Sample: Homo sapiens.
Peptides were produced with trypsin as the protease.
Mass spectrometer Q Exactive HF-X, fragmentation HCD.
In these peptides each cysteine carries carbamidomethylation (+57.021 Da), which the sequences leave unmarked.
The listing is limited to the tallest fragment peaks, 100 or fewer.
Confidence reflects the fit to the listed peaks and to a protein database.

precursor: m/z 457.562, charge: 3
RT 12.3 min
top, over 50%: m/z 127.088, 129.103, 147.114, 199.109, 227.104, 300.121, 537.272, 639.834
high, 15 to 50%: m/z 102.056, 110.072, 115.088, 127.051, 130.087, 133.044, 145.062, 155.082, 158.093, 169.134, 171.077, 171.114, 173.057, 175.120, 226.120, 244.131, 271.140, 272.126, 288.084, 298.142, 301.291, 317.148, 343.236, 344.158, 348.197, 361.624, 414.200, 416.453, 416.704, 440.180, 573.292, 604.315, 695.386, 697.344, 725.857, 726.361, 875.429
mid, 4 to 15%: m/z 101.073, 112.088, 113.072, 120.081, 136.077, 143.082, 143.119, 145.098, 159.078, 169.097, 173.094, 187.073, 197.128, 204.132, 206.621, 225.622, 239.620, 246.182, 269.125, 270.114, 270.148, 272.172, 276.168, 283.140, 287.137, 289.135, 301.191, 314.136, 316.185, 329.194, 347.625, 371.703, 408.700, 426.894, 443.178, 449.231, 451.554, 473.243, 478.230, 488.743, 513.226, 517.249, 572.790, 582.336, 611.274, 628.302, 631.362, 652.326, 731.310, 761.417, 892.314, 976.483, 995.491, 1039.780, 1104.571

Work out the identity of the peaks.
  147.114 y1 +K
  246.182 y2 +V
  343.236 y3 +P
  631.362 y5 +CK
  316.185 y5++
  875.429 y7 +DE
  976.483 y8 +T
  488.743 y8++
  537.272 y9++ +P
  572.790 y10++ +A
  227.104 b2 +PE
  298.142 b3 +A
  611.274 b6 +PTD
  129.103 y1-H2O
  130.087 y1-NH3
  371.703 y6-H2O++
  628.302 y11-H2O++
  478.230 b5-H2O
  199.109 a2
  270.148 a3
  451.554 parent-H2O+++
  314.136 internal PTD
  443.178 internal PTDE
  731.310 internal PTDECK
  102.056 imm E
  133.044 imm C(cam)

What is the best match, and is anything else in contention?
PEAPTDECKPVK (confidence 0.99)

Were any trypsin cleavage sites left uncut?
It has none.

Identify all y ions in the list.
y1, y2, y3, y5, y7, y8, y9 and y10.

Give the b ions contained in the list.
b2, b3 and b6.